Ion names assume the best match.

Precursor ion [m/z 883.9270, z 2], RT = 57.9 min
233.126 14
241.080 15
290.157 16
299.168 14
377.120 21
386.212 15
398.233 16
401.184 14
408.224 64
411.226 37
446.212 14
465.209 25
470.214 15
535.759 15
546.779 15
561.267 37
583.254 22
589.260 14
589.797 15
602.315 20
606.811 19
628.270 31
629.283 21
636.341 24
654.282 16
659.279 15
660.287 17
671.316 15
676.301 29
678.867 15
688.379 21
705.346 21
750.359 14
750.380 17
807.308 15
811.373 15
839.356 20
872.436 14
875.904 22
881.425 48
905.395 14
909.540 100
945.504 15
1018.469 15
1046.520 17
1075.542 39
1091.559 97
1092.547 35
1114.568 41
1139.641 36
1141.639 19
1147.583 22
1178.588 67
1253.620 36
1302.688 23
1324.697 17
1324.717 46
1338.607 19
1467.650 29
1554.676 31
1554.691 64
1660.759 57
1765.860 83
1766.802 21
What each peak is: 408.22 y3, 636.34 y5, 750.38 y6, 881.43 y7, 1091.56 y9, 1178.59 y10, 589.80 y10++, 1338.61 y11, 1467.65 y12, 1554.69 y13, 589.26 b5, 676.30 b6, 411.23 b4-H2O, 561.27 a5
Best hit: VLSEC(+57.02)SPLMNDIFNK
Est. probability: 99%
Other contenders: -
Modifications: carbamidomethylation on C5
Chemical formula: C76H123N19O25S2
Calculated monoisotopic mass: 1765.8379 Da
Explained intensity: 32%
Bond coverage: 9 of 14
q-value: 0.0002
Source protein: Coatomer subunit beta (COPB1, P53618)
Location: 619-633
Neutral mass: 1765.839 Da
Residues the ladder does not order: V1-L2, P7-L8, D11-I12, F13-K15

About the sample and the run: This sample is of Homo sapiens origin. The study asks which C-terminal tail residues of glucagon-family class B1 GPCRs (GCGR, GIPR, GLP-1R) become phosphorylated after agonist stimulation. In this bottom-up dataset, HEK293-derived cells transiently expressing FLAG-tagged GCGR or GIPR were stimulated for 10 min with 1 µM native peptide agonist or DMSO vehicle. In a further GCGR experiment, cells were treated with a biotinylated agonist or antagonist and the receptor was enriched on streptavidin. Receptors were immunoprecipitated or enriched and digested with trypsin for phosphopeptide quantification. Experimental condition: strain: FreeStyle 293-F; material: cells; treatment: glucagon (1-29); dose: 1 µM; time: 10 min. The proteins had been digested by trypsin.